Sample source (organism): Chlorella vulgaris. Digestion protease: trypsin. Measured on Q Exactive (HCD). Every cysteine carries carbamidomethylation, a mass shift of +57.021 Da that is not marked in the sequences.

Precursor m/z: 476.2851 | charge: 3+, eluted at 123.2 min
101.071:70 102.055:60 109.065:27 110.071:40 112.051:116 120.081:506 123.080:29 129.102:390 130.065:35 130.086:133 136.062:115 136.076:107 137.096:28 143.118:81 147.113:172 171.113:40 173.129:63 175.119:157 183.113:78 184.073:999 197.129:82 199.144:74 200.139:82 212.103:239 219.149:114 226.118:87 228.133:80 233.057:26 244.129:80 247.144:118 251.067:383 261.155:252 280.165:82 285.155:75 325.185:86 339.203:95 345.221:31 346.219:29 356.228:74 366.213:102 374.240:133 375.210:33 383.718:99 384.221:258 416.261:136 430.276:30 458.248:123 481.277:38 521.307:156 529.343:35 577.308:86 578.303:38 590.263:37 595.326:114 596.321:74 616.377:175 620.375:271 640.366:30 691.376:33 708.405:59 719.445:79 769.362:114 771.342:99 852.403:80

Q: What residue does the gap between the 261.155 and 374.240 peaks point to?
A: The residue mass of leucine or isoleucine (L/I) is 113.084, which matches the gap of 113.085.

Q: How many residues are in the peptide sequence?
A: 13 residues.

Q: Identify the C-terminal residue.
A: Lysine, K.

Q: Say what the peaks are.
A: 120.081 immonium F | 129.102 y1-18 | 620.375 y5 | 384.221 b4 | 261.155 y2 | 147.113 y1 | 521.307 y4 | 374.240 y3 | 130.086 y1-17 | 595.326 b6 | 366.213 b4-18 | 325.185 int(PNI) | 577.308 b6-18 | 200.139 a2 | 228.133 b2 | 244.129 y2-17 | 719.445 y6 | 285.155 b3 | 356.228 y3-18 | 101.071 a1 | 708.405 b7 | 481.277 b5 | 691.376 b7-17

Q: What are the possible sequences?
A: QVGVPNIVVFLNK
Confidence: almost certain, 99%

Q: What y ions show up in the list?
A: y1, y2, y3, y4, y5 and y6.

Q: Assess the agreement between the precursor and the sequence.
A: Calculated m/z: 476.2854; error: -0.6 ppm.